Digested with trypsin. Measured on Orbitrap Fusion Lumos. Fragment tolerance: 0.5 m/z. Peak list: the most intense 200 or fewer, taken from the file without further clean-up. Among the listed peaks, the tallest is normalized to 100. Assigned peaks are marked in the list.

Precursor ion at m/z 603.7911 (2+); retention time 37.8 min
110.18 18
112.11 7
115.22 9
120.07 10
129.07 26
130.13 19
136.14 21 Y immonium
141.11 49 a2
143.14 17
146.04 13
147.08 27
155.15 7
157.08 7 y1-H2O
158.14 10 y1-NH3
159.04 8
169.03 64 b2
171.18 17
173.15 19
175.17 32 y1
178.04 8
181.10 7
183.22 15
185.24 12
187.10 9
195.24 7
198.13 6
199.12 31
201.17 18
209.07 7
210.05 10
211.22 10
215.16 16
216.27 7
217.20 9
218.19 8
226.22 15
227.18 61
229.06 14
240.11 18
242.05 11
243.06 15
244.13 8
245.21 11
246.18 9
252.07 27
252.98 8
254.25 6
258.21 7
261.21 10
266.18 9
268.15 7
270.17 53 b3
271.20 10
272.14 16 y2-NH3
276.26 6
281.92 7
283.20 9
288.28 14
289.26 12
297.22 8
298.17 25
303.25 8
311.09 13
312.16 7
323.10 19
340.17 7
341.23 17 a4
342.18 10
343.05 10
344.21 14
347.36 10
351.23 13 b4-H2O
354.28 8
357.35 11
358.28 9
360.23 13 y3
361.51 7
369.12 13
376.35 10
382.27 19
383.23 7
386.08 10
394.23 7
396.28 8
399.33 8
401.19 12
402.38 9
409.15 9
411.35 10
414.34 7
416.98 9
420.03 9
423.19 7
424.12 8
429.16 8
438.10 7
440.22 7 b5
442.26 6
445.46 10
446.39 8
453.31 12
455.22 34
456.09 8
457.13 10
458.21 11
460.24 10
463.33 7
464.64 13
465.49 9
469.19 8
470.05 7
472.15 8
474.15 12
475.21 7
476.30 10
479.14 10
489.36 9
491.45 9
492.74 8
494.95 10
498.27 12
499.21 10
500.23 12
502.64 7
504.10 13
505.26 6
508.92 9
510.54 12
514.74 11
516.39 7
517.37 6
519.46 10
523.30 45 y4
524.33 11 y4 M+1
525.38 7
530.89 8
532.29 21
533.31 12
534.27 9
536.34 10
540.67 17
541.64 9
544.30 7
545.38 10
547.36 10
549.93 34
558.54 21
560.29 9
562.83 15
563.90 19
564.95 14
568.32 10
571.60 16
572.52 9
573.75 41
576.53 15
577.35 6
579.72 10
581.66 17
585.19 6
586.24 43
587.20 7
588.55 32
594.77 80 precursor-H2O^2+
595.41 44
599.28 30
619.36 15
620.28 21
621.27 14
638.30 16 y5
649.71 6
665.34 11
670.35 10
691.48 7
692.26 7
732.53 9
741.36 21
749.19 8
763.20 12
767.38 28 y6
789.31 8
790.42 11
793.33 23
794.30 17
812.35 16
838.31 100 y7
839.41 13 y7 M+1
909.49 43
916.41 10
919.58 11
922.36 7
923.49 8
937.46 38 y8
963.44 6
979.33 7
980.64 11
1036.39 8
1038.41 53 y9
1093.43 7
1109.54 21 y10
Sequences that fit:
  PATVAEDYANR 0.99
Mods: none; Chemical formula: C51H79N15O19; Calculated mass: 1205.5677 Da; Bonds covered: 9 of 10; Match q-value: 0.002; Order not shown by the fragments: A9-N10